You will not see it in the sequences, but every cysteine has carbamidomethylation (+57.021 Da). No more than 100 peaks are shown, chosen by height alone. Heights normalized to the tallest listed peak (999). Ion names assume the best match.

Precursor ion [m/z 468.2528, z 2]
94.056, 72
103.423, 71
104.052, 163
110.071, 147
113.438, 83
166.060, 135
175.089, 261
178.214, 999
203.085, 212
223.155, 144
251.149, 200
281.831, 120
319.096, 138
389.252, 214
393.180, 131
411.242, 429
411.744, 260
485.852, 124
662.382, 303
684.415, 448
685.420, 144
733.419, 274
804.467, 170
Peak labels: 389.252: y2, 662.382: y5, 733.419: y6, 804.467: y7, 203.085: b2, 175.089: a2, 104.052: imm. M
Candidate: MAASSVK[+114.0429]K
Match probability: 0.80
Close rivals: MAASSVKK[+114.0429] (prob. 0.20)
The doubt is over which residue is modified.
Protein: Myb-binding protein 1A (MYBBP1A, Q9BQG0); Position in protein: 253-260; Measured neutral mass: 934.491 Da

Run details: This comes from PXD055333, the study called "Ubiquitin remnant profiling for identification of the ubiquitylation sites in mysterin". The sample under study is from Homo sapiens. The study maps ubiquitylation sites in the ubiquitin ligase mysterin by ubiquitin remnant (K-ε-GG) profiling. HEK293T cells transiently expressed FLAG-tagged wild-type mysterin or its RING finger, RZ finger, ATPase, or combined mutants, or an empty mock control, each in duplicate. The sample: strain: HEK293T; material: cells; genotype: mysterin ATPase mutant (K2426A/K2775A) overexpression; extract: K-ε-GG ubiquitin remnant peptide enrichment. Protease: trypsin. Fragment spectra were generated by HCD and measured on Orbitrap Fusion Lumos.